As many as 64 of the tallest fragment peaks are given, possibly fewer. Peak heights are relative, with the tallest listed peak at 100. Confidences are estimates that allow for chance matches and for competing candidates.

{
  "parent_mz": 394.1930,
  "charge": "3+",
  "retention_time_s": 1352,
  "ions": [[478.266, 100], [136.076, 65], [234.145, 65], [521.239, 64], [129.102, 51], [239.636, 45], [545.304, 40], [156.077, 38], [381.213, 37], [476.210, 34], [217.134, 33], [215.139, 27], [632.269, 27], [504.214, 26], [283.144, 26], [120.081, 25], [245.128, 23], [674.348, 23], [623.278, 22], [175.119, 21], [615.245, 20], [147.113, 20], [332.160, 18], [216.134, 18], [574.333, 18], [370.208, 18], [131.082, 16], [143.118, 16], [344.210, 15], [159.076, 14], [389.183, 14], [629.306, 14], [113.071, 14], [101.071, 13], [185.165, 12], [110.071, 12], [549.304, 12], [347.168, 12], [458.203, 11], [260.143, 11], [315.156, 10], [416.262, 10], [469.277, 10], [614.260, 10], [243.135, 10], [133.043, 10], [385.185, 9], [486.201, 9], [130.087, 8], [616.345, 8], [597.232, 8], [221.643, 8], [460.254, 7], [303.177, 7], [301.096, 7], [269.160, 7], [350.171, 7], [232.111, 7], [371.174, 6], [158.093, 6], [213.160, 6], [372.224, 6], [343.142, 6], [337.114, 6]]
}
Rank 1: KMEDQAPFSK
Estimated probability: 0.99
Close rivals: nothing close
Mods: none
Formula: C51H81N13O17S
Precursor mass error: -1.9 ppm
Cleavages seen: 8 of 9
Protein: Myosin F (BN1205_029490, B9QML2)
Protein's organism: Toxoplasma gondii
Fragment assignments: 478.266 -> y4, 234.145 -> y2, 129.102 -> y1-H2O, 239.636 -> y4 2+, 381.213 -> y3, 632.269 -> b5, 504.214 -> b4, 120.081 -> imm. F, 615.245 -> b5-NH3, 147.113 -> y1, 332.160 -> int PFS, 216.134 -> y2-H2O, 389.183 -> b3, 101.071 -> imm. Q, 549.304 -> y5, 260.143 -> b2, 614.260 -> b5-H2O, 486.201 -> b4-H2O, 130.087 -> y1-NH3, 460.254 -> y4-H2O, 371.174 -> b3-H2O

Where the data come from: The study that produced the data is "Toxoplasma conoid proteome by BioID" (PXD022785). The origin of the sample is Toxoplasma gondii RH. The study sought to identify conoid-associated proteins in Toxoplasma gondii tachyzoites by proximity biotinylation (BioID). Three apical bait proteins (SAS6L, RNG2, MORN3) were fused to the biotin ligase BirA*, and streptavidin-enriched proteins were compared with those from the untagged parental line by label-free spectral counting. The sample: strain: RH Δku80 TATi; material: tachyzoites; treatment: biotin; dose: 150 µM; time: 24 h; medium: ED1 medium in human foreskin fibroblasts; extract: streptavidin pulldown. Enzyme: trypsin. MS instrument: Q Exactive.